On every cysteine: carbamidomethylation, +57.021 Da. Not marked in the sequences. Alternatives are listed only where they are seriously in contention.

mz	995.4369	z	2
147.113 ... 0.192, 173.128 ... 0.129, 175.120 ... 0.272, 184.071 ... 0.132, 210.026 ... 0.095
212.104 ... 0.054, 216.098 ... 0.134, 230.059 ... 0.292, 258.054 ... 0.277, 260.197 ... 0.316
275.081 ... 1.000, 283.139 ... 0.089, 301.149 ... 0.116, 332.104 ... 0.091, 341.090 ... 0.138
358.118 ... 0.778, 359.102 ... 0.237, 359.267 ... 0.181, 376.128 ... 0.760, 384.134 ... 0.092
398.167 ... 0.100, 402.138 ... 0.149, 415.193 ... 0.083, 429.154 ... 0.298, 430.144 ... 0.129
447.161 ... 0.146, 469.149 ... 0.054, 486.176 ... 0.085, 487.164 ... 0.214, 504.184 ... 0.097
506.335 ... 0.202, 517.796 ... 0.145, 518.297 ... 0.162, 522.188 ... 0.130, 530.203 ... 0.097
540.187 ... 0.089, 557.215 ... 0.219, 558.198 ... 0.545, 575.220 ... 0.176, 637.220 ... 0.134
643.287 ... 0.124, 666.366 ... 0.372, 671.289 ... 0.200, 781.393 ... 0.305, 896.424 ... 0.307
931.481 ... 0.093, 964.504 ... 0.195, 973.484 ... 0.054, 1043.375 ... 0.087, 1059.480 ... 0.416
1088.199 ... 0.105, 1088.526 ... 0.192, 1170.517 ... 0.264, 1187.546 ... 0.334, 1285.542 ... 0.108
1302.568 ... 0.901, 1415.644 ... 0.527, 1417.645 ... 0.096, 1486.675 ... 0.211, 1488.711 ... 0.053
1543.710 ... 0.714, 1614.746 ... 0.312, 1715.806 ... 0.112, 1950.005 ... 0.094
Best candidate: CNTAGAIDQYDDCFVLK (prob. 99%)
Matched intensity: 76%
Bonds covered: 15 of 16
Species: Frankia alni
Observed mass: 1988.859 Da
Residues whose order the peaks leave open: C1-N2
Fragment annotation:
147.113 ... 0.192 (y1), 173.128 ... 0.129 (n/a), 175.120 ... 0.272 (n/a), 184.071 ... 0.132 (n/a), 210.026 ... 0.095 (n/a)
212.104 ... 0.054 (n/a), 216.098 ... 0.134 (int. NT), 230.059 ... 0.292 (n/a), 258.054 ... 0.277 (b2-17), 260.197 ... 0.316 (y2)
275.081 ... 1.000 (b2), 283.139 ... 0.089 (n/a), 301.149 ... 0.116 (int. TAGA), 332.104 ... 0.091 (n/a), 341.090 ... 0.138 (n/a)
358.118 ... 0.778 (b3-18), 359.102 ... 0.237 (b3-17), 359.267 ... 0.181 (y3), 376.128 ... 0.760 (b3), 384.134 ... 0.092 (n/a)
398.167 ... 0.100 (n/a), 402.138 ... 0.149 (n/a), 415.193 ... 0.083 (n/a), 429.154 ... 0.298 (b4-18), 430.144 ... 0.129 (b4-17)
447.161 ... 0.146 (b4), 469.149 ... 0.054 (n/a), 486.176 ... 0.085 (b5-18), 487.164 ... 0.214 (b5-17), 504.184 ... 0.097 (b5)
506.335 ... 0.202 (y4), 517.796 ... 0.145 (n/a), 518.297 ... 0.162 (n/a), 522.188 ... 0.130 (n/a), 530.203 ... 0.097 (n/a)
540.187 ... 0.089 (n/a), 557.215 ... 0.219 (b6-18), 558.198 ... 0.545 (b6-17), 575.220 ... 0.176 (b6), 637.220 ... 0.134 (n/a)
643.287 ... 0.124 (n/a), 666.366 ... 0.372 (y5), 671.289 ... 0.200 (b7-17), 781.393 ... 0.305 (y6), 896.424 ... 0.307 (y7)
931.481 ... 0.093 (n/a), 964.504 ... 0.195 (n/a), 973.484 ... 0.054 (n/a), 1043.375 ... 0.087 (n/a), 1059.480 ... 0.416 (y8)
1088.199 ... 0.105 (n/a), 1088.526 ... 0.192 (n/a), 1170.517 ... 0.264 (y9-17), 1187.546 ... 0.334 (y9), 1285.542 ... 0.108 (y10-17)
1302.568 ... 0.901 (y10), 1415.644 ... 0.527 (y11), 1417.645 ... 0.096 (n/a), 1486.675 ... 0.211 (y12), 1488.711 ... 0.053 (n/a)
1543.710 ... 0.714 (y13), 1614.746 ... 0.312 (y14), 1715.806 ... 0.112 (y15), 1950.005 ... 0.094 (n/a)

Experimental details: Organism of origin: Frankia alni ACN14a. Conditions of this sample: strain: ACN14a. The peptides come from proteins digested with trypsin. Instrument for these spectra: Q Exactive.